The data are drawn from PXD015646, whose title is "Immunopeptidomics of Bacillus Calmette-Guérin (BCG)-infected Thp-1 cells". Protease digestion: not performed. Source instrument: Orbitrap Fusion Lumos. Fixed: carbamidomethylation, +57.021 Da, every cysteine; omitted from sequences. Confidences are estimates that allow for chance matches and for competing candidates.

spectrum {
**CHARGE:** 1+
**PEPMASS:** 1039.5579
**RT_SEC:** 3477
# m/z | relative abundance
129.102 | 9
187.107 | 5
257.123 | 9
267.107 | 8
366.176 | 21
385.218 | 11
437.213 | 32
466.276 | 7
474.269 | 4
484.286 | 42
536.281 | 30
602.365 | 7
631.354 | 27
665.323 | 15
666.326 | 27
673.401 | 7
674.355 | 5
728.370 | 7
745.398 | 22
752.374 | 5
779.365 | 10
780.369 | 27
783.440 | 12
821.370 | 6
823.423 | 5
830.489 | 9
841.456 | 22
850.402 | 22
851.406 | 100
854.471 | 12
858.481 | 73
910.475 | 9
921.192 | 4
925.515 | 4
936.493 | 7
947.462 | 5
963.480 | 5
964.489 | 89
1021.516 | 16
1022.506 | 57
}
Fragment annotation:
y6	783.440
y7	854.471
y8	925.515
b3	257.123
b4	385.218
b5	484.286
b6	631.354
b7	745.398
b8	858.481
b5-18	466.276
b7-17	728.370
b8-17	841.456
a8	830.489
internal VFNL	474.269
Ranking: {"NAAKVFNLY": 0.99}
Modifications: none
Molecular formula: C49H74N12O13
Calculated monoisotopic mass: 1038.5498 Da
Mass error: +0.8 ppm
Cleavages seen: 8 of 8
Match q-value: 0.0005
From protein: Dihydropyrimidinase-related protein 2 (DPYSL2, Q16555)
Protein positions: 387-395
Measured neutral mass: 1038.551 Da
Residues whose order the peaks leave open: none